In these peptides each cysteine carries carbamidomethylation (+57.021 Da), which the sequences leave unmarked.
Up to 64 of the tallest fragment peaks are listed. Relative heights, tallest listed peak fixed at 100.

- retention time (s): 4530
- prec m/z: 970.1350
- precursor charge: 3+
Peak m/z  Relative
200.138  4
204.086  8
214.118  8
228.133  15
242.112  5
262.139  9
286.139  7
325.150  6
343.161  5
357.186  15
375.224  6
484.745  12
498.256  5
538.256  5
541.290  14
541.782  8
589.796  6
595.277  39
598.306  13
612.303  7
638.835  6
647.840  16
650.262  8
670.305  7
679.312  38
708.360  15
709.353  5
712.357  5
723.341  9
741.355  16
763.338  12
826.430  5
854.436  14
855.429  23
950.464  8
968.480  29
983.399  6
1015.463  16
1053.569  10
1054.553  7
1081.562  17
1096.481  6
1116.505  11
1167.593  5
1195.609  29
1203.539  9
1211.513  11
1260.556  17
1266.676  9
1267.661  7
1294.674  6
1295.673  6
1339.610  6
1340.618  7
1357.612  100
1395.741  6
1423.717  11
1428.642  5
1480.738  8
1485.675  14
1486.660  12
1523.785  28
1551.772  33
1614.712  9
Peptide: EARPGTELNLNVEGAPGSTCFIGM[Dioxidation]LDK
How sure: strong
Mods: dioxidation on M24 | Formula: C122H198N34O44S2 | Error: +3.1 ppm | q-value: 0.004 | Observed mass: 2907.383 Da | Order not shown by the fragments: E1-R3, P4-T6, D26-K27
Explained peaks:
1357.612  y12+
595.277  y5+
679.312  y12++
1551.772  b15+
968.480  b9+
1195.609  b11+
1523.785  a15+
855.429  y7+
1081.562  b10+
1260.556  y11+
741.355  b7+
1015.463  y8+
647.840  b12++
708.360  y6+
228.133  int. LN
357.186  b3+
1485.675  y14+
541.290  b10++
854.436  b8+
598.306  b11++
484.745  b9++
1116.505  y9+
1423.717  b13+
1053.569  a10+
1614.712  y15+
1266.676  a12+
723.341  b7-H2O+
1203.539  y10+
262.139  y2+
650.262  int. PGSTCF
1480.738  b14+
950.464  b9-H2O+
214.118  int. NV
286.139  int. VEG
1340.618  y12-H2O+ 13C
612.303  b6+
670.305  y12-H2O++
1294.674  b12+
1295.673  b12+ 13C
1339.610  y12-H2O+
589.796  b11-NH3++
375.224  y3+
638.835  b12-H2O++
325.150  int. NVE-H2O
1428.642  y13+
712.357  b13++
343.161  int. NVE
498.256  int. PGTEL
538.256  y4+
242.112  int. PGS
200.138  int. LN-CO

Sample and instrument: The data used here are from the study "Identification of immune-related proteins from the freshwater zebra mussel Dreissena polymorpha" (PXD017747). Material from Dreissena polymorpha was analysed. Digestion: trypsin. MS/MS acquired on Q Exactive HF.